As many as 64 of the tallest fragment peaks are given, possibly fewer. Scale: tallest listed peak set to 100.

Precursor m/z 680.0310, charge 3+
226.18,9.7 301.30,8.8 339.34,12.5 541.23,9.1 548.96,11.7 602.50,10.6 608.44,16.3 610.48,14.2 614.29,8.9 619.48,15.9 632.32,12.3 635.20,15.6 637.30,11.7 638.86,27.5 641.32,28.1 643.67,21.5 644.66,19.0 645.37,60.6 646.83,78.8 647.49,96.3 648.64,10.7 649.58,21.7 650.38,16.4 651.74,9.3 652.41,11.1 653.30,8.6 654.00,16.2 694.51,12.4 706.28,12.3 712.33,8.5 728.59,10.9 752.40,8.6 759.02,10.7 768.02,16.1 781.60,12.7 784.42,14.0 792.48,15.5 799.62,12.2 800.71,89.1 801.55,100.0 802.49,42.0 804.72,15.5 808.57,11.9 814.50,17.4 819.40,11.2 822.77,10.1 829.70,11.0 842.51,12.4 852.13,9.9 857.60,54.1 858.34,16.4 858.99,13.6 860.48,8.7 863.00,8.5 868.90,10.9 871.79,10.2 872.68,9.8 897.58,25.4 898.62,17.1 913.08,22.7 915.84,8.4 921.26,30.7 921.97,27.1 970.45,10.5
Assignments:
mz,ion
647.49,y16^3
800.71,y13^2
645.37,y10^2
857.60,y14^2
921.26,y15^2
637.30,y5
752.40,y6 or y12^2
Proposed sequence: VPQLPITNFNR[Label:13C(6)]DWQDGK[Label:2H(4)], firm
Modifications: a heavy SILAC label on R11 and a SILAC label on K17
Calculated mass: 2037.0677 Da
Precursor error: +1.7 ppm
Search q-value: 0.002
Species: Homo sapiens
Stretches of unproven order: P5-T7, N8-D12, W13-K17

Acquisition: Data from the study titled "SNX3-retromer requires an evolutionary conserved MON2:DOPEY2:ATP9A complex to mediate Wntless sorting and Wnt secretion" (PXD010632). Sample species: Homo sapiens. The sample: strain: RPE-1; material: cell lysate; extract: GFP nanotrap immunoprecipitation; silac channels: GFP (light), GFP-SNX3 (medium), GFP-SNX12 (heavy). Proteolysis was carried out with trypsin. Which instrument and fragmentation? LTQ Orbitrap Velos and CID. The fragment scans are low resolution (about ±0.5 m/z).